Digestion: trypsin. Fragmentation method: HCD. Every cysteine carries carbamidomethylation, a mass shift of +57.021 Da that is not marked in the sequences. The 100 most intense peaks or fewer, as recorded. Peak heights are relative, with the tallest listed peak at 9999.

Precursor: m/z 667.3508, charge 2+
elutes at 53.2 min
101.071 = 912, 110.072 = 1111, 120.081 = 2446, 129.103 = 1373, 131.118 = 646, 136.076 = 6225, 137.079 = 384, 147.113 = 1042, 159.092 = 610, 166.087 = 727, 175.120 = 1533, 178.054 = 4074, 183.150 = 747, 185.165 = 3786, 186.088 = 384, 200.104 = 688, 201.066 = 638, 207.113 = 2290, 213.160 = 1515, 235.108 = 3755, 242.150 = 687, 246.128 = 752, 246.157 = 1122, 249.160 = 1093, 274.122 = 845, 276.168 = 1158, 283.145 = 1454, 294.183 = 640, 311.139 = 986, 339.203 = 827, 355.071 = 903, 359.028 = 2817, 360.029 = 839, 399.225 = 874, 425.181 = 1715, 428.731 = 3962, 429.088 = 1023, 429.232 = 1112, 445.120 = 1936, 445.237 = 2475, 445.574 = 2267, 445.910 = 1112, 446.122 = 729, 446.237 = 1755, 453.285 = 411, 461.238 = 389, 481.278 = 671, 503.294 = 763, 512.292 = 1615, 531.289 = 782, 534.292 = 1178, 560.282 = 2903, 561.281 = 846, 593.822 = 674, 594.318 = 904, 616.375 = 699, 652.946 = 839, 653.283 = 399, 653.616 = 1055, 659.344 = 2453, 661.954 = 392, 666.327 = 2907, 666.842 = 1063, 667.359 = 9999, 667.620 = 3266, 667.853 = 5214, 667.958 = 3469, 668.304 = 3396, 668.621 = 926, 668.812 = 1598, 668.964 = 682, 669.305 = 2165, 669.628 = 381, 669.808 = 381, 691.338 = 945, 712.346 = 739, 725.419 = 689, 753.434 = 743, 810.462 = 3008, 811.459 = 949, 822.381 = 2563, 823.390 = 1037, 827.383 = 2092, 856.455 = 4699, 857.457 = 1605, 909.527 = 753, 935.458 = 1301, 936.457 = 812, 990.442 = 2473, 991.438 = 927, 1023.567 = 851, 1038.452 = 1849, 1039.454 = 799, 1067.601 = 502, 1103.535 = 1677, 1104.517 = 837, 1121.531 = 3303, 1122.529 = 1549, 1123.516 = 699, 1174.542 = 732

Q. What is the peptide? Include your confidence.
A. FYNVGHLSIQR, 90%

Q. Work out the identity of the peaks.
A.
101.071 imm(Q)
110.072 imm(H)
120.081 imm(F)
136.076 imm(Y)
137.079 imm(Y) 13C
175.120 y1
283.145 a2
311.139 b2
425.181 b3
503.294 y4
512.292 y9^2
593.822 y10^2
594.318 y10^2 13C
616.375 y5
667.359 p^2
753.434 y6
810.462 y7
811.459 y7 13C
909.527 y8
1023.567 y9

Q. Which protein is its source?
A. Vang-like protein 2 (Vangl2, P84889), residues 260 to 270.

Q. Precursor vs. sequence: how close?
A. The mass error is -5.1 ppm, as the calculated m/z is 667.3542.